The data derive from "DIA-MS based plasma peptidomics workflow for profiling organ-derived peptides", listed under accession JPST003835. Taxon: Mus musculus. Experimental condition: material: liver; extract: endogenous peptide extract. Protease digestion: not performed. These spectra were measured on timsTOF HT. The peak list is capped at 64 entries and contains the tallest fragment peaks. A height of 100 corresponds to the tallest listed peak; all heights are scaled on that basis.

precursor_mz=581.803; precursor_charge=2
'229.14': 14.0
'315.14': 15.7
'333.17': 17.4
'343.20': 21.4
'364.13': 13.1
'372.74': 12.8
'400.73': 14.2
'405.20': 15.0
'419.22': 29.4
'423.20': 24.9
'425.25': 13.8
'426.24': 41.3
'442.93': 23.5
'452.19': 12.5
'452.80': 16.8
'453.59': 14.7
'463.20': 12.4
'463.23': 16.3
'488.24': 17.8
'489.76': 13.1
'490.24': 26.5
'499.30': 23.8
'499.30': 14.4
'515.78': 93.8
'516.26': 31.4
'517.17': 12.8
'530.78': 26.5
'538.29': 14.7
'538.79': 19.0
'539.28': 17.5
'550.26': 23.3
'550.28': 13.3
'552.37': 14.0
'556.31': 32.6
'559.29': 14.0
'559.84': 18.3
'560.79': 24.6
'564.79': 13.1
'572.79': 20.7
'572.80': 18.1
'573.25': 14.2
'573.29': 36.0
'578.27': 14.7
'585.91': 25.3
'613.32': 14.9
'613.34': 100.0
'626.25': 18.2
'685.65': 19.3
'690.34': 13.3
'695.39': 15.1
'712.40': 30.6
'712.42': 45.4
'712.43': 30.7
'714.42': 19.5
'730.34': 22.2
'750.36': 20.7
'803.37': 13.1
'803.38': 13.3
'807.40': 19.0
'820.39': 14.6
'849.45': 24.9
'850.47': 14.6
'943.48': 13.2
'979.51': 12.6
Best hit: SPEHVNRPIN (0.99)
Mods: none | Monoisotopic mass: 1161.5891 Da | Intensity explained: 35% | Cleavages seen: 8 of 9 | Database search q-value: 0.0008 | Precursor neutral mass: 1161.591 Da
Assignments:
ion	m/z
y3	343.20
y4	499.30
y5	613.34
y6	712.42
y7 2+	425.25
y8 2+	489.76
y9 2+	538.29
b5	550.26
b7	820.39
b9 2+	515.78
y6-NH3	695.39
b7-NH3	803.38
precursor-H2O 2+	572.79
precursor-NH3 2+	573.29
int PEHV	463.23
y9 2+ isotope	538.79